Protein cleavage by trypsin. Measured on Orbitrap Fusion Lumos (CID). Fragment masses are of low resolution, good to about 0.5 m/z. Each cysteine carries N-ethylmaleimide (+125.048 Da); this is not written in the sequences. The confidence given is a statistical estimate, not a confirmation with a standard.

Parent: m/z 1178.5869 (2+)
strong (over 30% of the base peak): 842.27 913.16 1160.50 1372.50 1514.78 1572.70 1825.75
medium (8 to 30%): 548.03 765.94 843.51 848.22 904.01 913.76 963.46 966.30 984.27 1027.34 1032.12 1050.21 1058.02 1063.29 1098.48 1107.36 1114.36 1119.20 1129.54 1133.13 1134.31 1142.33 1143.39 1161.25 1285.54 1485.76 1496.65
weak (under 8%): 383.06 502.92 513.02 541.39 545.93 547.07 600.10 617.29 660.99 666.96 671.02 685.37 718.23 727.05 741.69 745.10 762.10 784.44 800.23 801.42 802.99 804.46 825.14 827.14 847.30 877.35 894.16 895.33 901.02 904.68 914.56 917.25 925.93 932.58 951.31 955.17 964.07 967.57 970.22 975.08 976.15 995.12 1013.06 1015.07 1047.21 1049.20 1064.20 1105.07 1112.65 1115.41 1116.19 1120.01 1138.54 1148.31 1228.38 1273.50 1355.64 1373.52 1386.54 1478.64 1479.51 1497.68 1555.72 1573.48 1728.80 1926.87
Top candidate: LQGMTPGVSISGNSGQPGANQSIR
Conf.: 99%
Modified residues: none
Chemical formula: C96H162N32O35S
Theoretical neutral mass: 2355.1601 Da
Precursor error: -0.4 ppm
Matched intensity: 49%
Cleavages seen: 16 of 23
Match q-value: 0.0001
Observed mass: 2355.159 Da
Order not shown by the fragments: L1-Q2, G3-M4, G18-A19, N20-R24
Explained peaks: 617.29 is y5, 745.10 is y7 +GA, 842.27 is y8 +P, 970.22 is y9 +Q, 1027.34 is y10 +G, 1114.36 is y11 +S, 1228.38 is y12 +N, 1285.54 is y13 +G, 1372.50 is y14 +S, 1485.76 is y15 +I, 1572.70 is y16 +S, 1728.80 is y18 +GV, 1825.75 is y19 +P, 913.16 is y19++, 1926.87 is y20 +T, 964.07 is y20++, 1058.02 is y22++ +GM, 685.37 is b7, 784.44 is b8 +V, 984.27 is b10 +SI, 1386.54 is b15, 1514.78 is b16 +Q, 1555.72 is y16-NH3, 513.02 is b5-H2O, 966.30 is b10-H2O, 1496.65 is b16-H2O, 1115.41 is y11 13C, 1373.52 is y14 13C